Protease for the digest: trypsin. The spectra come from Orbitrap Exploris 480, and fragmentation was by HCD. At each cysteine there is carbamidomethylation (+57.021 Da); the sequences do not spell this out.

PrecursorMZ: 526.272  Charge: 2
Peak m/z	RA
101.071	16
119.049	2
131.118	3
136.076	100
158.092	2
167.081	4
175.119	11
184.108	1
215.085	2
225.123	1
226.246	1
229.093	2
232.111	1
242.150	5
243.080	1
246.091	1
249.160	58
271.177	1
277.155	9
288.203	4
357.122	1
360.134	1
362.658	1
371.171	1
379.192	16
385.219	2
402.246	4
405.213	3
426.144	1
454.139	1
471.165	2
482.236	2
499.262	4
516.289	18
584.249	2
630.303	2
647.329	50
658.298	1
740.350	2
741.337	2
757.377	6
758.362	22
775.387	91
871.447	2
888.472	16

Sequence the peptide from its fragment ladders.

For precursor m/z 526.272 and charge 2+: neutral mass 1050.529 Da.

y series (read from the C-terminus; start 19.018, water plus a proton):
y1 175.119: +156.101 = R
y2 288.203: +113.084 = L/I
y3 402.246: +114.043 = N
y4 516.289: +114.043 = N
y5 647.329: +131.040 = M
y6 775.387: +128.058 = Q
y7 888.472: +113.085 = L/I
Last y ion to MH+: 163.06 = Y

From a start of one proton (1.007), the b ions read from the N-terminal end:
b2 277.155: +276.148 = maybe L/I + Y; order not shown
b3 405.213: +128.058 = Q

matched_peptide = YLQMNNLR; calculated_mass = 1050.528 Da. The steps do not tell L from I, so the letters chosen there are not shown by the ladders.

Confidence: 0.98
Assignments:
136.076  imm(Y)
775.387  y6
249.160  a2
647.329  y5
758.362  y6-NH3
516.289  y4
101.071  imm(Q)
888.472  y7
175.119  y1
277.155  b2
242.150  LQ internal
288.203  y2
402.246  y3
499.262  y4-NH3
405.213  b3
385.219  y3-NH3
630.303  y5-NH3
871.447  y7-NH3
229.093  NN internal
158.092  y1-NH3
360.134  MNN internal
271.177  y2-NH3
246.091  MN internal